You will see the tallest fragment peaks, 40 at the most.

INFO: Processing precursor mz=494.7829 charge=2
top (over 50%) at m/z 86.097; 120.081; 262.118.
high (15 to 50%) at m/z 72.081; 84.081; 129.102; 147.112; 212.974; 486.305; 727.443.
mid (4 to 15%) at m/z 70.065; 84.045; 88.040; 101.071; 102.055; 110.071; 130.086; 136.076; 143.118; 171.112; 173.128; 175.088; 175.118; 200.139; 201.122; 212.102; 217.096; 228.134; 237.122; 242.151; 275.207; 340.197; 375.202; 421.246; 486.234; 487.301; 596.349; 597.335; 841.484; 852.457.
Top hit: FNIQPNKK
Certainty: 99%
Modifications: none | Molecular formula: C45H73N13O12 | Share of listed intensity explained: 72% | Protein's organism: Bos taurus | Order taken from the database: P5-N6
Identified fragments:
- immonium P, 70.07
- immonium Q-NH3, 84.05
- immonium K-NH3, 84.08
- immonium L/I, 86.10
- immonium Q, 101.07
- immonium F, 120.08
- y1-H2O, 129.10
- y1-NH3, 130.09
- y1, 147.11
- NI-CO internal, 200.14
- PN internal, 212.10
- NI internal, 228.13
- IQ internal, 242.15
- b2, 262.12
- y2, 275.21
- PNK internal, 340.20
- b3, 375.20
- y7++, 421.25
- b4-NH3, 486.23
- y4, 486.31
- y5-NH3, 597.34
- y6, 727.44
- y7, 841.48

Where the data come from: Species: Bos taurus. Protease for the digest: trypsin. Acquisition instrument: Q Exactive HF.